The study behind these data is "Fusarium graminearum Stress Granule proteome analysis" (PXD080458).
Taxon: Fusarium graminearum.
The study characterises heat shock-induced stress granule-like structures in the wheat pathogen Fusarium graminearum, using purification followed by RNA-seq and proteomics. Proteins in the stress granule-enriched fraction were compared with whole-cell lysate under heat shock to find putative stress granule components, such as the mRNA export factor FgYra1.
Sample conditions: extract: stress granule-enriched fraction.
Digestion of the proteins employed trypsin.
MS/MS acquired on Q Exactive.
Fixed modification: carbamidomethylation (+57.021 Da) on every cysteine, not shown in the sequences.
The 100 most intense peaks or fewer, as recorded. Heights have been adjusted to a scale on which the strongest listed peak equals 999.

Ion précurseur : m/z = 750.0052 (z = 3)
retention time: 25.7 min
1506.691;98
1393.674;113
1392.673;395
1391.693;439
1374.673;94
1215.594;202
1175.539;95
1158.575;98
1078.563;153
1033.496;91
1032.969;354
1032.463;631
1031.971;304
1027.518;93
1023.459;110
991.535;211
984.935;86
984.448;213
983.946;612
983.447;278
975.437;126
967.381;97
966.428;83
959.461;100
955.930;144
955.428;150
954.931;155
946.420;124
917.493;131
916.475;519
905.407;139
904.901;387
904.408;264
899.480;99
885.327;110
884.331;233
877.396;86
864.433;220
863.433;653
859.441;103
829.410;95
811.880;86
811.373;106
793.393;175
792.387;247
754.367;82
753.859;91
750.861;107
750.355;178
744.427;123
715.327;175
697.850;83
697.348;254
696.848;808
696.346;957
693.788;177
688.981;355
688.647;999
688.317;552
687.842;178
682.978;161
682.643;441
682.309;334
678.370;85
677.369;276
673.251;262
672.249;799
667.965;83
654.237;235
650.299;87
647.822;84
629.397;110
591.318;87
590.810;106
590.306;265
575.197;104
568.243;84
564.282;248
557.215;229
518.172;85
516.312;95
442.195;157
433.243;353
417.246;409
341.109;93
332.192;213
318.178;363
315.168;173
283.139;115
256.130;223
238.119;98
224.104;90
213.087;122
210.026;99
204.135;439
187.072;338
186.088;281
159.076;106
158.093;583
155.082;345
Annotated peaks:
ion	m/z
y2 +GK	204.135
y3 +Q	332.192
y4 +T	433.243
y5 +M	564.282
y6 +I	677.369
y7 +D	792.387
y8 +A	863.433
y9 +K	991.535
y10 +S	1078.563
y11++ +T	590.306
y12++ +D	647.822
y13 +P	1391.693
y13++	696.346
y14 +D	1506.691
y14++	753.859
y15++ +D	811.373
y17++ +GE	904.408
y18++ +T	954.931
y19++ +G	983.447
y20++ +P	1031.971
y20+++	688.317
b2 +NA	186.088
b3 +P	283.139
y3-NH3	315.168
y13-NH3	1374.673
y13-NH3++	687.842
y18-NH3++	946.420
y20-NH3++	1023.459
a2	158.093
internal PGT-H2O	238.119
internal PGT	256.130
internal PGTGE	442.195
y11++ isotope	590.810
y6 isotope	678.370
y20+++ isotope	688.647
y20+++ 2nd isotope	688.981
y13++ isotope	696.848
y13++ 2nd isotope	697.348
y13++ 3rd isotope	697.850
y14++ isotope	754.367
y7 isotope	793.393
y15++ isotope	811.880
y8 isotope	864.433
y18++ isotope	955.428
y18++ 2nd isotope	955.930
y19++ isotope	983.946
y19++ 2nd isotope	984.448
ID: NAPGTGEDDPDTSKADIMTQGK
P(correct): 0.99
Molecular formula: C90H146N26O39S
Theoretical neutral mass: 2246.9961 Da
Share of listed intensity explained: 55%
Bonds covered: 18 of 21
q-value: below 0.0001
Organism: Gibberella zeae
Neutral mass: 2246.994 Da
Order not shown by the fragments: N1-A2, G6-E7, G21-K22
Probable co-eluting peptide: GEVGNQGNDLVVNGK, 2+, precursor 750.38. Ions: b2 187.072, y3 318.178, y4 417.246, y5 516.312, y6 629.397, y7 744.427